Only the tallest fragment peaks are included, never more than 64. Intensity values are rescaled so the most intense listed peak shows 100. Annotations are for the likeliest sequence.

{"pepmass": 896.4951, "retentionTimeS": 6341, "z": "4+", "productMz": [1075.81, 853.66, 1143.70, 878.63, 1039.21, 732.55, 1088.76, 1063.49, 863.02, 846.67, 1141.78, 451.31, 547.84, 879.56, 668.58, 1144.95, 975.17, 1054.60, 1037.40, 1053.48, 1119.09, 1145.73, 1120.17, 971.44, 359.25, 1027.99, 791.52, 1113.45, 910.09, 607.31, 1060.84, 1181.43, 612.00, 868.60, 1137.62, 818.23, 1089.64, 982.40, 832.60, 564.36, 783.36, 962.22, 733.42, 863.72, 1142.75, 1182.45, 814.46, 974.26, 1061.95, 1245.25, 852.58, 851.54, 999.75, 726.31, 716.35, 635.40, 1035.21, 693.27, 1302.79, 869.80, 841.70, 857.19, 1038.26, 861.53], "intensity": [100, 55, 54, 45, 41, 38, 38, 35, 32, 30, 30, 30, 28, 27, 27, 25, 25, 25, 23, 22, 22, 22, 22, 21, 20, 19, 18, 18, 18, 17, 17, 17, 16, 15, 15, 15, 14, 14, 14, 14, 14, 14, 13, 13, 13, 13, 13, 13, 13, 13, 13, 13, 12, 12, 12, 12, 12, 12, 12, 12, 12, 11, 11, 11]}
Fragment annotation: 359.25 -> y3, 716.35 -> y6, 982.40 -> y8, 1053.48 -> y9, 1060.84 -> y19^2+, 1245.25 -> y22^2+, 1302.79 -> y23^2+, 547.84 -> b4^2+, 612.00 -> b5^2+, 668.58 -> b6^2+, 732.55 -> b7^2+, 910.09 -> b11^2+, 1039.21 -> b13^2+, 1088.76 -> b14^2+, 1075.81 -> b23^3+, 832.60 -> b2-H2O, 853.66 -> y7 or b10^2+, 1181.43 -> y21^2+ or y10
Suggested sequence: (+304.21)-K(+304.21)LEDQLQGGQLEEVILQAEHELN(+0.98)LAR 0.95
Modifications: a TMTpro tag on the N-terminus, a TMTpro tag on K1 and deamidation on N23; Mass error: -1.0 ppm; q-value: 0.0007; From protein: NADH dehydrogenase [ubiquinone] 1 alpha subcomplex subunit 5 (NDUFA5, Q16718); Residues: 67-92; Species: Homo sapiens; Precursor neutral mass: 3581.951 Da; Residues the ladder does not order: K1-E3, G8-L11, I15-Q17, E19-H20, E21-N23, L24-R26

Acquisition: The sample was obtained from Homo sapiens. The digestion used trypsin. Data were collected with CID fragmentation on Orbitrap Eclipse. MS2 resolution: low (0.5 m/z tolerance).